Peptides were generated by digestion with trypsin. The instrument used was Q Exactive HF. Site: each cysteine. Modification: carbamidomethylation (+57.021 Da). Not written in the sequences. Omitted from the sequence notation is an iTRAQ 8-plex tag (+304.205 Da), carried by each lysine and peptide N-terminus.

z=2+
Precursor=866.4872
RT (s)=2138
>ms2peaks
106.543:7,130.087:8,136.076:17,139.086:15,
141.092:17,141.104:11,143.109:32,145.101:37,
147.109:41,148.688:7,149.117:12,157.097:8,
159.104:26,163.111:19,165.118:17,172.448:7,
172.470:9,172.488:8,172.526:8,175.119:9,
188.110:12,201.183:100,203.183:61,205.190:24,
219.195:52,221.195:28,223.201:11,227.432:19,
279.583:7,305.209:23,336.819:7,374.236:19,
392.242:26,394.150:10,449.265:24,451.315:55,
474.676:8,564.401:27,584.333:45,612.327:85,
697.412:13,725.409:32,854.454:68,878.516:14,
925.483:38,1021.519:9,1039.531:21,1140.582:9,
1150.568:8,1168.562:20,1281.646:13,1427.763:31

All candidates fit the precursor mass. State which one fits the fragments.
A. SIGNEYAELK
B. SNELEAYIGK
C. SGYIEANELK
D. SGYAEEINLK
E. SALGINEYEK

C - SGYIEANELK.

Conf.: 0.99
Labelled peaks: 136.076 (Imm-Y); 305.209 (tag ion); 392.242 (b1); 449.265 (b2); 451.315 (y1); 564.401 (y2); 584.333 (a3); 612.327 (b3); 697.412 (a4); 725.409 (b4); 854.454 (b5); 878.516 (y5); 925.483 (b6); 1021.519 (b7-H2O); 1039.531 (b7); 1140.582 (a8); 1150.568 (b8-H2O); 1168.562 (b8); 1281.646 (b9)